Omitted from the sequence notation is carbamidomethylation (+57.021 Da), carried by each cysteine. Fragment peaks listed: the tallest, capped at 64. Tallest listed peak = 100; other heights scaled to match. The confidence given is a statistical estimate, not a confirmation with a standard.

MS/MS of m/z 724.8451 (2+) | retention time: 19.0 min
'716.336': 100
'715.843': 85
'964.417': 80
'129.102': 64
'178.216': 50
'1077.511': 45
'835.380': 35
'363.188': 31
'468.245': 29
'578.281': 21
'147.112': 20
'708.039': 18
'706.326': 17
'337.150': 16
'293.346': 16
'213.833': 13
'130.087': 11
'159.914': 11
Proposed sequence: QDKIEEQSQSEK
Reliability: confident
PTMs: none
Elemental formula: C58H97N17O26
Calculated monoisotopic mass: 1447.6791 Da
Explained intensity: 81%
Organism: Homo sapiens
Precursor neutral mass: 1447.676 Da
Explained peaks:
- 716.336: precursor-17^2+
- 715.843: precursor-18^2+
- 964.417: y8
- 129.102: y1-18
- 1077.511: y9
- 835.380: y7
- 363.188: y3
- 468.245: b4-17
- 578.281: y5
- 147.112: y1
- 706.326: y6
- 130.087: y1-17

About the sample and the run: Derived from Homo sapiens. Sample details: material: retinal pigment epithelium, organelle-enriched fraction; clinical group: early AMD (Minnesota Grading System stage 2). Digest: trypsin. The instrument in this experiment was Orbitrap Fusion Lumos.